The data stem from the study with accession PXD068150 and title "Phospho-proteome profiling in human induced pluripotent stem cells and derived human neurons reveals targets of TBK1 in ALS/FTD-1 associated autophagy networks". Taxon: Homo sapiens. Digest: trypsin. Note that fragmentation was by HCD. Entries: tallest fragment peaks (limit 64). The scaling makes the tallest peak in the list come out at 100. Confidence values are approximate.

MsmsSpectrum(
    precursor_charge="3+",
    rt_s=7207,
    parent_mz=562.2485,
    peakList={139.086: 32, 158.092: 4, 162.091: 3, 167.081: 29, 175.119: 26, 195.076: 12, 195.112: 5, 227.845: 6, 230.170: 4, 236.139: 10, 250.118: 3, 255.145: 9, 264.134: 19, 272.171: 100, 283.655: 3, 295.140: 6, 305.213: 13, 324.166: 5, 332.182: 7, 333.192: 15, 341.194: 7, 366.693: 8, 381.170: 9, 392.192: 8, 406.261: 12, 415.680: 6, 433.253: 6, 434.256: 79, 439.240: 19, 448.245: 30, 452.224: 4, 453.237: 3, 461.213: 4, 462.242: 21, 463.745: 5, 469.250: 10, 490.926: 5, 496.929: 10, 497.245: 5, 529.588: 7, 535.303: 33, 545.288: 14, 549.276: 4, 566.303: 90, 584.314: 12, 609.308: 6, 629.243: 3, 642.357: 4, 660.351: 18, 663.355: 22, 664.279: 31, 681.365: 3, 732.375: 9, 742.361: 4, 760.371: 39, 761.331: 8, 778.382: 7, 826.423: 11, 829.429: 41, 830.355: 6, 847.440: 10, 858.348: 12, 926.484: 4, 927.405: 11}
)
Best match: [TMTpro]-EEPPS[Phospho]PPQS[Phospho]PR
Est. probability: 99%
Elemental formula: C60[13C]7H108N16[15N]2O28P2
Calculated monoisotopic mass: 1683.7231 Da
Backbone bonds with an ion: 6 of 10
From protein: Heat shock factor protein 1 (HSF1, Q00613)
Location: 299-309
Taxon: Homo sapiens
Fragment assignments: 175.119 is y1, 272.171 is y2, 664.279 is y5, 761.331 is y6, 381.170 is y6^2, 434.256 is b1, 660.351 is b3, 158.092 is y1-NH3, 255.145 is y2-NH3, 341.194 is y3-H3PO4, 469.250 is y4-H3PO4, 566.303 is y5-H3PO4, 283.655 is y5-H3PO4^2, 663.355 is y6-H3PO4, 332.182 is y6-H3PO4^2, 830.355 is y7-H3PO4, 415.680 is y7-H3PO4^2, 927.405 is y8-H3PO4, 545.288 is b2-H2O, 826.423 is b5-H3PO4, 406.261 is a1, 535.303 is a2, 529.588 is parent-H3PO4^3, 195.112 is PP internal, 305.213 is whole tag